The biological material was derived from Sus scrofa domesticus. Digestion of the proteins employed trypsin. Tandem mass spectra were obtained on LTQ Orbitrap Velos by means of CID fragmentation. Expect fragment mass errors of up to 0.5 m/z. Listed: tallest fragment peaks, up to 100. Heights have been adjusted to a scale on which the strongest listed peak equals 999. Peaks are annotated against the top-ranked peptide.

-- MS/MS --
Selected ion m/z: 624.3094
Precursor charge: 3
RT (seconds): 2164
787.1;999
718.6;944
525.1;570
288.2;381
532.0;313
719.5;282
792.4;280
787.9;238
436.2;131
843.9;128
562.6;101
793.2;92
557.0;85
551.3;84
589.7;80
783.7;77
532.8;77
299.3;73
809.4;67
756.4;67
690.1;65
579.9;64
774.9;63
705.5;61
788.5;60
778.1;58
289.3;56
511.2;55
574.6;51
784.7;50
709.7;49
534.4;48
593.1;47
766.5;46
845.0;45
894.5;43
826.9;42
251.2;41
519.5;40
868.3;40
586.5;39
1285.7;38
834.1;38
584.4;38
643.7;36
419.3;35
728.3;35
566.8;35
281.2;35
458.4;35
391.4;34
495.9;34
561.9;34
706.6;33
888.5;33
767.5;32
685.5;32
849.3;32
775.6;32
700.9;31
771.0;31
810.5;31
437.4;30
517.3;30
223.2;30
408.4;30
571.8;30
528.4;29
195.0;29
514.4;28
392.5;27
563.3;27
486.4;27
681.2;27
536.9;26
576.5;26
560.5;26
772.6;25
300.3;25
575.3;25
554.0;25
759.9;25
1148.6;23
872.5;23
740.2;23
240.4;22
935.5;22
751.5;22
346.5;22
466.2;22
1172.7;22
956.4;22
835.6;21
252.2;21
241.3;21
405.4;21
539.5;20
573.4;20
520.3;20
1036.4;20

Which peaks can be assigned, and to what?
| m/z | ion |
|---|---|
| 787.1 | y14^2+ |
| 718.6 | y13^2+ |
| 525.1 | y14^3+ |
| 288.2 | y2 |
| 532.0 | y9^2+ |
| 792.4 | b15^2+ |
| 436.2 | b4 |
| 843.9 | y15^2+ |
| 562.6 | y15^3+ |
| 557.0 | y15-H2O^3+ or y15-NH3^3+ |
| 589.7 | y10^2+ |
| 299.3 | b3 |
| 809.4 | b8 |
| 810.5 | b8 13C |
| 437.4 | b4 13C |
| 956.4 | b9 |
| 573.4 | y4 |

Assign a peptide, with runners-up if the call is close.
NALHGSNDFAAAEREIR
Confidence in the match: 99%
Runners-up: none